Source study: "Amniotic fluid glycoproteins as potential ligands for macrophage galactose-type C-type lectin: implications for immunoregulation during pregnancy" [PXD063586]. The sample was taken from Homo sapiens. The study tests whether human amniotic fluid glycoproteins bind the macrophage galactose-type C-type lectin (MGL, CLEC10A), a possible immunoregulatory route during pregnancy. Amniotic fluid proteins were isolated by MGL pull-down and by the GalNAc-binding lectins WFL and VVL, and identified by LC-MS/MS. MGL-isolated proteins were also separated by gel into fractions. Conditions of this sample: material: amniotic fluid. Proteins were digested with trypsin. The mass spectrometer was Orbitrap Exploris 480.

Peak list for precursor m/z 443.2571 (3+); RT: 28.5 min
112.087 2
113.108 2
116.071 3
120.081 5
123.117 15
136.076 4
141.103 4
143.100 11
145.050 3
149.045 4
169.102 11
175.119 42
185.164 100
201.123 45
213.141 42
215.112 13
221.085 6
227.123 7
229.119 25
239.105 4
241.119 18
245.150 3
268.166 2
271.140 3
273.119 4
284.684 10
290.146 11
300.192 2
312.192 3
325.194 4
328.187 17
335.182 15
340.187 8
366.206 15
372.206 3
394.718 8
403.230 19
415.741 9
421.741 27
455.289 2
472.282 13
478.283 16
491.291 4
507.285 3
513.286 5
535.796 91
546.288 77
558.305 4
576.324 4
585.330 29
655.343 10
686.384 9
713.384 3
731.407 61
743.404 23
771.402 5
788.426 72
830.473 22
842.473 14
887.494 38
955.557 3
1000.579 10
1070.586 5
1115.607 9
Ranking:
1. TVLVSE(+57.02)GIVTPR, 0.30
Observed mass: 1326.749 Da
Assigned peaks:
- imm R-NH3, 112.09
- y1, 175.12
- b2, 201.12
- y4, 472.28
- b6, 686.38
- b7, 743.40
- b9, 955.56